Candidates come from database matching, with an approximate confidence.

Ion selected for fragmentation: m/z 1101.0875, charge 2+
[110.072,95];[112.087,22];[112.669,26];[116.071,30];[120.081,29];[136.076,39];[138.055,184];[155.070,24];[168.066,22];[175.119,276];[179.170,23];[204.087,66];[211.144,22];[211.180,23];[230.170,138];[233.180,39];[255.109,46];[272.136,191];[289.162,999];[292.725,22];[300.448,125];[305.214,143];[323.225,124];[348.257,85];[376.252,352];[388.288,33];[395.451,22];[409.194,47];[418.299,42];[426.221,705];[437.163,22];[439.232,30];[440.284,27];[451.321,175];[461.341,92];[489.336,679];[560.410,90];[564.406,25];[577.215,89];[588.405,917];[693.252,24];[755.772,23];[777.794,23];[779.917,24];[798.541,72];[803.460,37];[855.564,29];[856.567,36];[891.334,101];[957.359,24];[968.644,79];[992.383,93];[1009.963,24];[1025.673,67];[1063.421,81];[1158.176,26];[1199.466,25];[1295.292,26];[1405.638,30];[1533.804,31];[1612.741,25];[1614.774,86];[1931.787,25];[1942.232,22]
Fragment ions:
immonium H	110.072
immonium R-NH3	112.087
y1	175.119
PL internal	211.144
y2-NH3	272.136
y2	289.162
intact tag	305.214
a1	348.257
b1	376.252
y3-NH3	409.194
y3	426.221
a2	461.341
b2	489.336
a3	560.410
y4	577.215
b3	588.405
b5	798.541
b6	855.564
y7	891.334
b7	968.644
y8	992.383
b8	1025.673
y9	1063.421
First choice: [TMTpro]-ALVPLGIGIATGEQC[Trioxidation]HNR - 90%
Modified residues: a TMTpro tag on the N-terminus and trioxidation on C15
Chemical formula: C87[13C]7H158N26[15N]2O30S
Calculated mass: 2200.1595 Da
Precursor mass error: +0.4 ppm
Intensity explained: 74%
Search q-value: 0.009
Protein: Mitochondrial enolase superfamily member 1 (ENOSF1, Q7L5Y1)
Residues: 293-310
Species: Homo sapiens

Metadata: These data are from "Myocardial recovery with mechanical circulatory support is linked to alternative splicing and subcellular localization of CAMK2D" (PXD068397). The sample under study is from Homo sapiens. Proteins were subjected to digestion with trypsin. Mass spectrometer used: Q Exactive HF-X. Multiply charged fragments may be listed at their singly charged m/z, since the data were charge-deconvoluted.